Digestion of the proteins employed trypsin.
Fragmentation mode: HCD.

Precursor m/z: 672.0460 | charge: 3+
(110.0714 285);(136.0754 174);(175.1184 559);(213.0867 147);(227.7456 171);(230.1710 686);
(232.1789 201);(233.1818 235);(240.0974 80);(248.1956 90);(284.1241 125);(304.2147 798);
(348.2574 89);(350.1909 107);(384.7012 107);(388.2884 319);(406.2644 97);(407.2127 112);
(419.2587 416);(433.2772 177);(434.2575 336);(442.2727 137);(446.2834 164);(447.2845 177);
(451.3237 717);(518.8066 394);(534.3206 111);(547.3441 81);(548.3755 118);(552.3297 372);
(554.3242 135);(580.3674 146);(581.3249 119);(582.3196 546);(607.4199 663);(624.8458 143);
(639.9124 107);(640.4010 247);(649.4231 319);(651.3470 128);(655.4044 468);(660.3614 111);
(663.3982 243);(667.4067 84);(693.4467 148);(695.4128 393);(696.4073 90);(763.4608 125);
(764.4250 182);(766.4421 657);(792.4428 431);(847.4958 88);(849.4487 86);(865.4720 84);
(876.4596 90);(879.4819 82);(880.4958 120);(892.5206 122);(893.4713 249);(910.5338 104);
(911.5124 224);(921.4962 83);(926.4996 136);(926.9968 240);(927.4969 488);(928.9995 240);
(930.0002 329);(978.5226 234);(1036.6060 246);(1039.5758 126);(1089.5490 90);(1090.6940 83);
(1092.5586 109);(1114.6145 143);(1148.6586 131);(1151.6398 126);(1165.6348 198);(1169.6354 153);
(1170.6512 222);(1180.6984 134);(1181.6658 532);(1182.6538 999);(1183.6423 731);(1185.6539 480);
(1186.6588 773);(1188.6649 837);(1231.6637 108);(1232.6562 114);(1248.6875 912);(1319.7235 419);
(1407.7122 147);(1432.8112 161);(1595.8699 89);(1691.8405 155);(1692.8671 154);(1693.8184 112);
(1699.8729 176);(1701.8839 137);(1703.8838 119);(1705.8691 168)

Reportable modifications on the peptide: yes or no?
Yes, record a TMTpro tag on the N-terminus and a TMTpro tag on K12.

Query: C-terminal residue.
R, arginine.

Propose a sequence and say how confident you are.
(tmtpro)-NYLAPDATAADK(tmtpro)R [99%]

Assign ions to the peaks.
175.1184	y_1
607.4199	y_2
304.2147	y_2++
1036.6060	y_7
518.8066	y_7++
1151.6398	y_8
1248.6875	y_9
624.8458	y_9++
1319.7235	y_10
660.3614	y_10++
1432.8112	y_11
1595.8699	y_12
419.2587	b_1
582.3196	b_2
695.4128	b_3
766.4421	b_4
978.5226	b_6
1407.7122	b_11
847.4958	y_5-NH3
1231.6637	y_9-NH3
911.5124	b_12-H2O++
554.3242	a_2
667.4067	a_3
284.1241	int(APD)
136.0754	Imm-Y
1232.6562	y_9-NH3 isotope

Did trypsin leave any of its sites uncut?
1 found, after K12.